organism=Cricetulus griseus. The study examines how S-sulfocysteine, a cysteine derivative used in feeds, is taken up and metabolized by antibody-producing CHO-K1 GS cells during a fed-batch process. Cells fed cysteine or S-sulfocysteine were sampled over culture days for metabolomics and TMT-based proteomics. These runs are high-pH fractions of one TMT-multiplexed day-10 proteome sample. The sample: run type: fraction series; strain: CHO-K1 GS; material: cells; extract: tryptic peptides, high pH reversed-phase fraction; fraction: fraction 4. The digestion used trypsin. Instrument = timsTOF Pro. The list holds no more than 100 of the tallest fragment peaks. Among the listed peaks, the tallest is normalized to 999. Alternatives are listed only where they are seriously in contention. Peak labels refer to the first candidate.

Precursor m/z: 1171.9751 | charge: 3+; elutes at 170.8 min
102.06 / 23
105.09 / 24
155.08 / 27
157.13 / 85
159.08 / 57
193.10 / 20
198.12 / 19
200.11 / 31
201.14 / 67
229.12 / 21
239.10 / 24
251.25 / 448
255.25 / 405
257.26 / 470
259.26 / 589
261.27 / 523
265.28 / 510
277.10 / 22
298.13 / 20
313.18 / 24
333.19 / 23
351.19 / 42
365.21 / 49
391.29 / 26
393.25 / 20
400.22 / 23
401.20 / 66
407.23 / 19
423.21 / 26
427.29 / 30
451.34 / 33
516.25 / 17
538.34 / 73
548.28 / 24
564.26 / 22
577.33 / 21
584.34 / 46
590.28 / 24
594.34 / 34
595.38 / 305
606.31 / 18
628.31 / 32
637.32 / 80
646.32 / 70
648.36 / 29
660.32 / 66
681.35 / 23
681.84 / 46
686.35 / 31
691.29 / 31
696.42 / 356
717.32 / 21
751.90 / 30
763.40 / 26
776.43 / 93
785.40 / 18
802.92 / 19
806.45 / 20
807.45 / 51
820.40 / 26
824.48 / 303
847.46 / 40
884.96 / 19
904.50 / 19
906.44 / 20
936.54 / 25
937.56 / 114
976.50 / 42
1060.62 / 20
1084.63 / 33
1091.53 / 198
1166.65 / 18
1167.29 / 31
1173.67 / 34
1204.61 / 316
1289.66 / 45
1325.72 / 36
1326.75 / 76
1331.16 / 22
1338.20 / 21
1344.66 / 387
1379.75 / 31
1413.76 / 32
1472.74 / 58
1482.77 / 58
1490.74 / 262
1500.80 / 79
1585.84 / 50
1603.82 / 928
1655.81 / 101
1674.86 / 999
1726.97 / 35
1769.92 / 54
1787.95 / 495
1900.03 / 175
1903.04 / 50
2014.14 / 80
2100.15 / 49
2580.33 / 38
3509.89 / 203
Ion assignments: 538.34 -> y2 +SK(+304.21) | 595.38 -> y3 +G | 696.42 -> y4 +T | 824.48 -> y5 +Q | 937.56 -> y6 +L | 1084.63 -> y7 +F | 1326.75 -> y9 +QN | 1413.76 -> y10 +S | 1500.80 -> y11 +S | 807.45 -> y12++ +I | 1726.97 -> y13 +I | 577.33 -> b3 +(+304.21)-GSQ | 648.36 -> b4 +A | 776.43 -> b5 +Q | 847.46 -> b6 +A | 976.50 -> b7 +E | 1091.53 -> b8 +D | 1204.61 -> b9 +L | 1490.74 -> b12 +SAQ | 1603.82 -> b13 +L | 1674.86 -> b14 +A | 1787.95 -> b15 +L | 2014.14 -> b17 +II | 806.45 -> y5-H2O | 1482.77 -> y11-H2O | 1325.72 -> y22-NH3++ | 1344.66 -> b11-H2O | 1472.74 -> b12-H2O | 1585.84 -> b13-H2O | 1769.92 -> b15-H2O | 313.18 -> int(AQL)
Potential peptides:
1. (+304.21)-GSQAQAEDLSAQLALIISSQNFLQTGSK(+304.21), 0.99
Mods: a TMTpro tag on the N-terminus and a TMTpro tag on K28
Monoisotopic mass: 3512.8972 Da
Matched intensity: 51%
Bond coverage: 21 of 27
Measured neutral mass: 3512.903 Da
Order not shown by the fragments: G1-Q3, S10-Q12, Q20-N21, S27-K28